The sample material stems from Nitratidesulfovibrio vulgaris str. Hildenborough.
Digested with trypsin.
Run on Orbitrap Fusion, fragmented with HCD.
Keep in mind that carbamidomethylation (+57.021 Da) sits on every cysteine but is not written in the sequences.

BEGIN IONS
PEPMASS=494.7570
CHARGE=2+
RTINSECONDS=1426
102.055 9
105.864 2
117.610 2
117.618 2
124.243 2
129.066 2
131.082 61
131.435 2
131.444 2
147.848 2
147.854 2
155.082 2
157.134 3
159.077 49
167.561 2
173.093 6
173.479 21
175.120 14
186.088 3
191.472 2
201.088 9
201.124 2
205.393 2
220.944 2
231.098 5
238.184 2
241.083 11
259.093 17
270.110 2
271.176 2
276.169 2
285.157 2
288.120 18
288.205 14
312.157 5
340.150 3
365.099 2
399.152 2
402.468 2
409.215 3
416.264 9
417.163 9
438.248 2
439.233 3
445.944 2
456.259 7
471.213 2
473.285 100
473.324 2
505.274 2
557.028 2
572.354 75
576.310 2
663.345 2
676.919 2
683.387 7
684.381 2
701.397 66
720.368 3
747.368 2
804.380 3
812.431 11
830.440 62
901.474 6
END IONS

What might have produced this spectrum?
SAEEVGQLR (confidence 99%)

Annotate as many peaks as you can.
[(102.055, "imm(E)"), (131.082, "a2"), (159.077, "b2"), (173.093, "internal-AE-CO"), (175.120, "y1"), (186.088, "internal-GQ"), (201.088, "internal-AE"), (231.098, "internal-EE-CO"), (241.083, "internal-EE-H2O"), (259.093, "internal-EE"), (270.110, "b3-H2O"), (271.176, "y2-NH3"), (285.157, "internal-VGQ"), (288.120, "b3"), (288.205, "y2"), (399.152, "b4-H2O"), (416.264, "y3"), (417.163, "b4"), (456.259, "y4-NH3"), (473.285, "y4"), (572.354, "y5"), (683.387, "y6-H2O"), (701.397, "y6"), (812.431, "y7-H2O"), (830.440, "y7"), (901.474, "y8")]

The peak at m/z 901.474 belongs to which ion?
mz=901.474; ion=y8; description=the last 8 residues (AEEVGQLR), charge 1+

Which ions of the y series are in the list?
y1, y2, y3, y4, y5, y6, y7 and y8.

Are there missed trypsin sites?
No, none.